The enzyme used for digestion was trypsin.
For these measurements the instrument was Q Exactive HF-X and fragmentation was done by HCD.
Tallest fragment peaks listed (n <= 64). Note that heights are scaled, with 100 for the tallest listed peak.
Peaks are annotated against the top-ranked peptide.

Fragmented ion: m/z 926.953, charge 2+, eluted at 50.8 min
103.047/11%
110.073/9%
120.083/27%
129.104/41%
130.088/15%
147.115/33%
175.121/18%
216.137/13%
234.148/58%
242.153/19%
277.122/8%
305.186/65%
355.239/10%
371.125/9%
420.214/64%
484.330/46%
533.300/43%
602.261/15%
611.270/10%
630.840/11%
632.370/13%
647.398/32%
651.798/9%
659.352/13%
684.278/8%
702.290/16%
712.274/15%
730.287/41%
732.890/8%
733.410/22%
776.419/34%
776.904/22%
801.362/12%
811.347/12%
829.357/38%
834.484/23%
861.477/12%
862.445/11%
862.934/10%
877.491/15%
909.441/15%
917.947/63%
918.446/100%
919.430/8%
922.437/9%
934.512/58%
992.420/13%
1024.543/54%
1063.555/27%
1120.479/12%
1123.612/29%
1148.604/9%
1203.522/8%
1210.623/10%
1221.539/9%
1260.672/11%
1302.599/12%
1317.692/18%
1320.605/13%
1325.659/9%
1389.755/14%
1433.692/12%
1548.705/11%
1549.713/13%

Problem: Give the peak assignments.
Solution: 147.115 -> y1 +K | 234.148 -> y2 +S | 305.186 -> y3 +A | 420.214 -> y4 +D | 533.300 -> y5 +I | 632.370 -> y6 +V | 733.410 -> y7 +T | 861.477 -> y8 +Q | 1024.543 -> y9 +Y | 1123.612 -> y10 +V | 1260.672 -> y11 +H | 630.840 -> y11^2 | 1317.692 -> y12 +G | 659.352 -> y12^2 | 732.890 -> y13^2 +F | 730.287 -> b7 | 829.357 -> b8 +V | 992.420 -> b9 +Y | 1120.479 -> b10 +Q | 1221.539 -> b11 +T | 611.270 -> b11^2 | 1320.605 -> b12 +V | 1433.692 -> b13 +I | 1548.705 -> b14 +D | 129.104 -> y1-H2O | 130.088 -> y1-NH3 | 216.137 -> y2-H2O | 371.125 -> b4-H2O | 712.274 -> b7-H2O | 811.347 -> b8-H2O | 1203.522 -> b11-H2O | 602.261 -> b11-H2O^2 | 1302.599 -> b12-H2O | 651.798 -> b12-H2O^2 | 702.290 -> a7 | 801.362 -> a8 | 917.947 -> prec-H2O^2 | 110.073 -> immonium H | 120.083 -> immonium F | 918.446 -> prec-H2O^2 iso1 | 1549.713 -> b14 iso1

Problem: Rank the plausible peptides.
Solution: EGDSFGHVYQTVIDASK (confidence 0.99)

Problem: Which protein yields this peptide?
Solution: dTDP-4-dehydrorhamnose 3,5-epimerase (C122C_0403, A0ABP2B2R7, Leuconostoc gasicomitatum), residues 101 to 117.

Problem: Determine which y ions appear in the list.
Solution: y1, y2, y3, y4, y5, y6, y7, y8, y9, y10, y11, y12 and y13.